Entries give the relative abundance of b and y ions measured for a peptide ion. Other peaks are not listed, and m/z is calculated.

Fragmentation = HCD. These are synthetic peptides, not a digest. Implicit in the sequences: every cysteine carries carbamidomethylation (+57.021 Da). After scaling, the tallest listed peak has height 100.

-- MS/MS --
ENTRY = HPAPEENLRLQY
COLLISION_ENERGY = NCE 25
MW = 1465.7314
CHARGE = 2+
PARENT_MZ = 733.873
1329.6797=21[y11] 1232.6270=58[y10]
1161.5898=59[y9] 935.4945=7[y7]
888.4210=1[b8] 806.4519=4[y6]
692.4090=2[y5] 665.3435=64[y11++]
643.3360=8[b11++] 616.8171=10[y10++]
581.2986=45[y9++] 579.3250=4[y4]
522.7647=1[b9++] 310.1397=2[y2]
306.1561=19[b3] 235.1190=100[b2]
182.0812=2[y1]

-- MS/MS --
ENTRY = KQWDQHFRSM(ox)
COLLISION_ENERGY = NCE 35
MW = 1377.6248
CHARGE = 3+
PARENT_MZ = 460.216
936.3992=11[y7] 823.3846=5[b6]
821.3723=8[y6] 693.3137=29[y5]
686.3256=11[b5] 625.7722=11[y9++]
561.7429=34[y8++] 558.2671=42[b4]
556.2548=100[y4] 468.7032=18[y7++]
443.2401=5[b3] 411.1898=21[y6++]
409.1864=32[y3] 347.1605=39[y5++]
257.1608=13[b2] 253.0853=16[y2]
222.1237=16[b3++] 205.0968=13[y3++]
166.0532=82[y1]

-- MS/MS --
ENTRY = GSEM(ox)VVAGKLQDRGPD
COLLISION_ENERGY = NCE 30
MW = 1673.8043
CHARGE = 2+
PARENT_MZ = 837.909
1254.6801=10[y12] 1155.6117=65[y11]
1056.5432=100[y10] 985.5061=75[y9]
928.4847=10[y8] 800.3897=40[y7]
722.8643=10[b14++] 701.3614=10[y13++]
690.3127=15[b7] 687.3057=20[y6]
619.2756=20[b6] 559.2471=10[y5]
528.7753=5[y10++] 520.2072=25[b5]
444.2201=30[y4] 421.1388=25[b4]
274.1034=10[b3]

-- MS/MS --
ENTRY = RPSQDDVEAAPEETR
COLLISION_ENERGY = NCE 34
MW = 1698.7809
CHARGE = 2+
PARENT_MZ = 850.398
1543.6870=22[y14] 1525.6765=5[b14]
1446.6343=14[y13] 1424.6288=25[b13]
1359.6023=6[y12] 1295.5862=16[b12]
1231.5437=6[y11] 1116.5167=42[y10]
1069.4908=48[b10] 1001.4898=74[y9]
998.4537=23[b9] 927.4166=29[b8]
902.4214=15[y8] 798.3741=10[b7]
773.3788=41[y7] 772.3472=3[y14++]
702.3417=14[y6] 699.3057=75[b6]
631.3046=23[y5] 584.2787=44[b5]
535.2491=2[b10++] 499.7305=7[b9++]
469.2518=6[b4] 464.2120=7[b8++]
405.2092=25[y3] 276.1666=100[y2]
254.1611=25[b2] 175.1190=47[y1]

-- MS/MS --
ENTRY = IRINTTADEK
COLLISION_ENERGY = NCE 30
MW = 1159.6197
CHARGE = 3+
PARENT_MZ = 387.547
778.3577=1[y7] 699.4148=2[b6]
664.3148=5[y6] 598.3671=24[b5]
563.2672=39[y5] 524.2751=4[y9++]
497.3195=79[b4] 462.2195=100[y4]
391.1823=49[y3] 383.2765=14[b3]
299.6872=2[b5++] 276.1554=88[y2]
270.1924=38[b2] 249.1634=4[b4++]
231.6134=2[y4++] 147.1128=43[y1]

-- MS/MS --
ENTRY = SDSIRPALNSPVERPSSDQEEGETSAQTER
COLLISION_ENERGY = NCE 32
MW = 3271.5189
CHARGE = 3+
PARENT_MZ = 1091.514
1364.5924=29[y12] 1357.6287=29[y25++]
1083.5248=29[b20++] 954.9741=100[b18++]
953.9223=14[y17++] 761.9023=14[b14++]
559.2834=14[b5] 175.1190=29[y1]

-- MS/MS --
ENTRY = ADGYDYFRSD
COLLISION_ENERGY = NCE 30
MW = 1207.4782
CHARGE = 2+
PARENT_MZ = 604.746
1137.4484=9[y9] 1022.4214=39[y8]
988.4159=1[b8] 965.4000=12[y7]
802.3366=100[y6] 687.3097=51[y5]
524.2463=38[y4] 522.1830=5[b5]
483.2036=1[y7++] 407.1561=3[b4]
377.1779=14[y3] 244.0928=21[b3]
221.0768=3[y2] 187.0713=28[b2]
134.0448=7[y1]

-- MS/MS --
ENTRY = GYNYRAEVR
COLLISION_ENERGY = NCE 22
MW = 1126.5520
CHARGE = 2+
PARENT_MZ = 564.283
953.4476=7[b8] 854.3792=65[b7]
654.2994=2[b5] 474.2671=3[y4]
335.1350=1[b3] 274.1874=100[y2]
221.0921=2[b2] 175.1190=10[y1]